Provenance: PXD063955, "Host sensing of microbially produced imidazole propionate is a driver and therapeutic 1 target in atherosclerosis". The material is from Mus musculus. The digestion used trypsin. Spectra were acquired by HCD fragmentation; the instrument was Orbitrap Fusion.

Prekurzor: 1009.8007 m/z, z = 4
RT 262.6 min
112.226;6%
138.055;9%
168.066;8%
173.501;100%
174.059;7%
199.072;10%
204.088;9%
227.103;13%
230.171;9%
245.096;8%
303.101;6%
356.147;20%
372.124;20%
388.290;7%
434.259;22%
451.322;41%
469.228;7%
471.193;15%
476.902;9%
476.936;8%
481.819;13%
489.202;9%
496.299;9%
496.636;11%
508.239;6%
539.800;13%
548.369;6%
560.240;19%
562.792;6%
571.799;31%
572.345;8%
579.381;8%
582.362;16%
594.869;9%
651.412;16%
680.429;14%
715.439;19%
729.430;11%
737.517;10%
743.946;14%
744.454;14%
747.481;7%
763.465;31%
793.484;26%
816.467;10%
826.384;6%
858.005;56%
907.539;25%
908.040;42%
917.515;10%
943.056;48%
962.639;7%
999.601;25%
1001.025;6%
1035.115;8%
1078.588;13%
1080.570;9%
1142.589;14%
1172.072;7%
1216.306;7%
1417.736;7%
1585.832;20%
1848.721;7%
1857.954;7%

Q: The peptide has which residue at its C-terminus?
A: K (lysine).

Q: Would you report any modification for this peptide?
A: Yes, the following: a TMTpro tag on the N-terminus, a TMTpro tag on K1, oxidation on M24, oxidation on M26 and a TMTpro tag on K29.

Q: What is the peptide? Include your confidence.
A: [TMTpro]-K[TMTpro]GPAPELQGVEVALAPEELELDPM[Oxidation]AM[Oxidation]TQK[TMTpro]
ID confidence: almost certain

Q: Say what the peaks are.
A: 858.005 (b11++), 943.056 (b13++), 908.040 (b12++ 13C), 451.322 (y1), 571.799 (y7++), 763.465 (y4-CH4SO), 793.484 (b10++), 999.601 (b14++), 907.539 (b12++), 356.147 (internal-PEE), 715.439 (b8++), 651.412 (b7++), 744.454 (b9++ 13C), 1142.589 (y7), 743.946 (b9++), 680.429 (y3), 481.819 (b4++), 539.800 (y7-CH4SO++), 1078.588 (y7-CH4SO), 737.517 (b1), 594.869 (b6++), 1035.115 (b15++), 579.381 (y2), 469.228 (internal-PEEL), 962.639 (b4), 562.792 (y7-H2O++)